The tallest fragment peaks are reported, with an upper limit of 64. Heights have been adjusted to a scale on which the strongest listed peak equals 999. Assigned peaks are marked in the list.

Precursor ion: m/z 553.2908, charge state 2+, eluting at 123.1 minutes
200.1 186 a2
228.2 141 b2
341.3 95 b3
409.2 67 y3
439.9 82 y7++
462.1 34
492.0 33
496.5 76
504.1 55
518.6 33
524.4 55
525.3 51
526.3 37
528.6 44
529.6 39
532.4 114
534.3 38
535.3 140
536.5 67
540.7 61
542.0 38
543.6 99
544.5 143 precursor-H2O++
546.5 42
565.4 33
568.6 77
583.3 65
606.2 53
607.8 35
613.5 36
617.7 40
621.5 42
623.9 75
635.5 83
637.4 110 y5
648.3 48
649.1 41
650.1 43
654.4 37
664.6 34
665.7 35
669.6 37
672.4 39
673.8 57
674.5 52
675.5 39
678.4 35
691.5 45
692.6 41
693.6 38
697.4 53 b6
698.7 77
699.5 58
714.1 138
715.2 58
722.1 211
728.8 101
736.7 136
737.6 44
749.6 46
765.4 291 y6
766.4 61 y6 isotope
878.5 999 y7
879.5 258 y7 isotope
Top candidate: NILQDIMMK
Confidence: 98%
PTMs: none
Molecular formula: C47H84N12O14S2
Theoretical neutral mass: 1104.5671 Da
Explained intensity: 45%
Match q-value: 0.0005
Protein match: Uncharacterized protein (A0A8W8KUJ4)
Protein's organism: Magallana gigas
Measured neutral mass: 1104.567 Da

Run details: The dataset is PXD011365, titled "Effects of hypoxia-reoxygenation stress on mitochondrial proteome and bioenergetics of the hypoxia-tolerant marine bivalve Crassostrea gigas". The sample material stems from Magallana gigas. The study asks how hypoxia-reoxygenation stress changes mitochondrial function and the mitochondrial proteome and phosphoproteome of the hypoxia-tolerant Pacific oyster. Gill mitochondria from oysters exposed to normoxia (control), 24 h hypoxia, or hypoxia followed by 1 h reoxygenation were analysed. Total mitochondrial proteome (n=3 per condition) and phosphoprotein-enriched fractions (n=5 per condition) were measured. The proteins had been digested by trypsin. These are CID spectra. MS2 resolution: low (0.5 m/z tolerance).